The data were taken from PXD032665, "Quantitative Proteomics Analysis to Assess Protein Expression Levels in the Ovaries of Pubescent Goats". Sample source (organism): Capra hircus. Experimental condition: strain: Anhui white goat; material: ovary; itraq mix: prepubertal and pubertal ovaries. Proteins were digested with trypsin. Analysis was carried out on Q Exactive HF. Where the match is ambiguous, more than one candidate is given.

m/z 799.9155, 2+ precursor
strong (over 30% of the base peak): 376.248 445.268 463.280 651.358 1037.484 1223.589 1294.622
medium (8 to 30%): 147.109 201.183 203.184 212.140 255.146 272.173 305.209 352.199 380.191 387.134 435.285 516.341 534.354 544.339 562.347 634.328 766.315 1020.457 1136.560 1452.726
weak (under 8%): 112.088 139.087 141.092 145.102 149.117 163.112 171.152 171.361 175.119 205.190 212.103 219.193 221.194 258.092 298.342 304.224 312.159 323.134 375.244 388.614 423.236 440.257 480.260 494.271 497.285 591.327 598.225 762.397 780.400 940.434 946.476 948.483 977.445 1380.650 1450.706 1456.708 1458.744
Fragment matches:
- 175.12: y1 +R
- 272.17: y2 +P
- 440.26: y4 +PA
- 497.29: y5 +G
- 651.36: y7 +PG
- 780.40: y8 +E
- 940.43: y9 +C(+57.02)
- 1037.48: y10 +P
- 1136.56: y11 +V
- 1223.59: y12 +S
- 376.25: b1 +(+304.21)-A
- 463.28: b2 +S
- 562.35: b3 +V
- 948.48: b6 +PC(+57.02)E
- 255.15: y2-NH3
- 423.24: y4-NH3
- 480.26: y5-NH3
- 634.33: y7-NH3
- 762.40: y8-H2O
- 1020.46: y10-NH3
- 445.27: b2-H2O
- 544.34: b3-H2O
- 435.29: a2
- 534.35: a3
- 212.10: int PGG
- 258.09: int PC(+57.02)
- 380.19: int PGGPA
- 387.13: int PC(+57.02)E
- 112.09: immonium R-NH3
First choice: (+304.21)-ASVPC(+57.02)EPGGPAPR, 0.99
Mods: an iTRAQ 8-plex tag on the N-terminus and carbamidomethylation on C5
Molecular formula: C61[13C]7H111N20[15N]O21S
Calculated monoisotopic mass: 1597.8189 Da
Precursor error: -1.6 ppm
Intensity explained: 66%
Bond coverage: 10 of 12
Order not shown by the fragments: P7-G8, P10-A11